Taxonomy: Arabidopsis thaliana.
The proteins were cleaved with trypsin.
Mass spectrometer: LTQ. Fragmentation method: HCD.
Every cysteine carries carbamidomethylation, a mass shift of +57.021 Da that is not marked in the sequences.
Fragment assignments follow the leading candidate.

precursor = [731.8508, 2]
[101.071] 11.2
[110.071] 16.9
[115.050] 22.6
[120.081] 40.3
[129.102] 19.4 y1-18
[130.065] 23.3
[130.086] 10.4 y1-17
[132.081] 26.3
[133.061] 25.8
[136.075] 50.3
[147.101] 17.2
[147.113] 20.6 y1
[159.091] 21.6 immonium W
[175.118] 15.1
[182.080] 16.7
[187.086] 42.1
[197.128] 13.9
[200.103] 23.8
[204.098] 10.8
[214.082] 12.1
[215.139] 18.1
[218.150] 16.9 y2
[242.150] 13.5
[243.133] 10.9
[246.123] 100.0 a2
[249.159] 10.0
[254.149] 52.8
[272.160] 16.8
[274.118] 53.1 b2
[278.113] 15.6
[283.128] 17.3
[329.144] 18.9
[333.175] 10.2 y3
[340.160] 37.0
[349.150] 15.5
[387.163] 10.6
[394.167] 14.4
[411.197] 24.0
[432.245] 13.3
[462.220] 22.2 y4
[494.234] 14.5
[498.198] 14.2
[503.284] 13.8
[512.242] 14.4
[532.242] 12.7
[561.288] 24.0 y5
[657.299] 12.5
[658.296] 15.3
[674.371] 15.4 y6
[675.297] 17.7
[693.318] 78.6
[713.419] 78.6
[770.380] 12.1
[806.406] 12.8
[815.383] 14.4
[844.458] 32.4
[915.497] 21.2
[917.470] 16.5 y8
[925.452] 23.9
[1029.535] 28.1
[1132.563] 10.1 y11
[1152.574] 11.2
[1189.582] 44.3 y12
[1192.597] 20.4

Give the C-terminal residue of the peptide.
K = lysine.

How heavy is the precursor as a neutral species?
A neutral mass of 1461.687 Da follows from (m/z − 1.00728) × 2.

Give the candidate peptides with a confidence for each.
SWGGGTGWIVEDAK
Match confidence: near certain, 99%
Other contenders: none close

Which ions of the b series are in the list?
b2.

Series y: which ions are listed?
y1, y2, y3, y4, y5, y6, y8, y11 and y12.

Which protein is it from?
MA3 DOMAIN-CONTAINING TRANSLATION REGULATORY FACTOR 1 (MRF1, Q94BR1), residues 572 to 585; it is shared, with other genes numbering 1.

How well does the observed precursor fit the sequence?
Error -1.2 ppm vs. calculated m/z 731.8517.